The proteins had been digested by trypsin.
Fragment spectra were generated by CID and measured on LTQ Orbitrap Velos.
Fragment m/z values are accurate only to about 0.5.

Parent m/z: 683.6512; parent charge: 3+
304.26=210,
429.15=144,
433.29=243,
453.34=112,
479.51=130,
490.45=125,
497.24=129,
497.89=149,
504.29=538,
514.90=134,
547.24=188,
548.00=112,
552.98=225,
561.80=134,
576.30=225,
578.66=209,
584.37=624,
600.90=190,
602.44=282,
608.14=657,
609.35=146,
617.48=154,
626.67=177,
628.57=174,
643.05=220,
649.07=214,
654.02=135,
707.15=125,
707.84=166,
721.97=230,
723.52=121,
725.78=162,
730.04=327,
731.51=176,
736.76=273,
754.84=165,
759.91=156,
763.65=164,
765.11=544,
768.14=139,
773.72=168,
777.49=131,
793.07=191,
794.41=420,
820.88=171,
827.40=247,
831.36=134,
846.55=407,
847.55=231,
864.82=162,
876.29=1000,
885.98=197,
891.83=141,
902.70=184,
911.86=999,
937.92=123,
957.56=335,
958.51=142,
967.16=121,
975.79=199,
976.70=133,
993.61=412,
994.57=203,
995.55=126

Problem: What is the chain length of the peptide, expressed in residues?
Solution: It has 18 residues.

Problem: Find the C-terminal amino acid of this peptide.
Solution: R, arginine.

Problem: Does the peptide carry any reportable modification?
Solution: Yes. Mods: oxidation on M11.

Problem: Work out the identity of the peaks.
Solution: 304.26: y2 +ER, 433.29: y3 +E, 504.29: y4 +A, 617.48: y5 +L, 731.51: y6 +N, 846.55: y7 +D, 993.61: y8 +M(ox), 628.57: y10(2+) +YV, 576.30: b6, 723.52: b7 +F, 794.41: b8 +A, 957.56: b9 +Y, 479.51: b9(2+), 602.44: b11(2+) +VM(ox), 773.72: b14(2+) +DNL, 937.92: b17(2+) +AEE, 847.55: y7 isotope, 958.51: b9 isotope, 994.57: y8 isotope

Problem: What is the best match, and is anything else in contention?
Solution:
1) GKGGFEFAYVM(ox)DNLAEER - confident, 99%

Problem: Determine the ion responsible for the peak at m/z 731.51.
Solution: The signal at m/z 731.51 corresponds to y6, namely the last 6 residues (NLAEER), charge 1+.

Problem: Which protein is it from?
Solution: Elongation factor 1-alpha (tuf, A0A6C0USX6), residues 49 to 66; the same sequence is also encoded elsewhere (other genes: 1).

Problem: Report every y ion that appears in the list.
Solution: y2, y3, y4, y5, y6, y7, y8 and y10.

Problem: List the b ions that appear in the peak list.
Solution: b6, b7, b8, b9, b11, b14 and b17.